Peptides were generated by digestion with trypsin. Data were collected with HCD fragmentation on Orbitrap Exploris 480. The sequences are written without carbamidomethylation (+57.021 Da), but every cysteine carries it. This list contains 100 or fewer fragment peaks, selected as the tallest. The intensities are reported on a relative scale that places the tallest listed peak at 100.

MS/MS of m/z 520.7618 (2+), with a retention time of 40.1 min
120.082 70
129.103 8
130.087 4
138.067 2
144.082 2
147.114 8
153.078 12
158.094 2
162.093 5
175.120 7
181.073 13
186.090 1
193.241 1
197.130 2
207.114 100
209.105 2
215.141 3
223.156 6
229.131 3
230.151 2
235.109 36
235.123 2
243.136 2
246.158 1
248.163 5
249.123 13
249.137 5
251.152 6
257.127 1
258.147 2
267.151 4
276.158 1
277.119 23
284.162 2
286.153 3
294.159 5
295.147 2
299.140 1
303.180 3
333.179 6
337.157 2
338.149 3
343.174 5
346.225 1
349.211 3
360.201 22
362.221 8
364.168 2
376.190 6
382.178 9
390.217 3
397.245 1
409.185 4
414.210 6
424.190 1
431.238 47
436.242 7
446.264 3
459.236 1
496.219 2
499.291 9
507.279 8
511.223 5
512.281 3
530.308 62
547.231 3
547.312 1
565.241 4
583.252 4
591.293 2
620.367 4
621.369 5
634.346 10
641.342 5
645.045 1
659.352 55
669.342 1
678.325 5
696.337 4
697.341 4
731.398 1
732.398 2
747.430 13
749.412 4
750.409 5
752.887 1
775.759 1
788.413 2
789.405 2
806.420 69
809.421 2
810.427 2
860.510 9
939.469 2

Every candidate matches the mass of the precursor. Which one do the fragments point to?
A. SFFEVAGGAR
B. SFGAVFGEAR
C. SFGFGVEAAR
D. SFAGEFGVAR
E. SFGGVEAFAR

Selected: A, SFFEVAGGAR.

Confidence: very strong, 99%
What each peak is: 207.114 -> a_2, 120.082 -> F immonium, 806.420 -> y_8, 530.308 -> y_6, 659.352 -> y_7, 431.238 -> y_5, 235.109 -> b_2, 277.119 -> internal FE, 360.201 -> y_4, 249.123 -> internal FE-CO, 382.178 -> b_3, 175.120 -> y_1, 414.210 -> y_5-NH3, 376.190 -> internal FEV, 641.342 -> y_7-H2O, 343.174 -> y_4-NH3, 511.223 -> b_4, 267.151 -> internal FF-CO, 286.153 -> y_3-NH3, 229.131 -> y_2-NH3, 303.180 -> y_3, 295.147 -> internal FF, 158.094 -> y_1-NH3, 364.168 -> b_3-H2O, 788.413 -> y_8-H2O, 257.127 -> internal AGGA, 424.190 -> internal FFE, 246.158 -> y_2, 186.090 -> internal AGG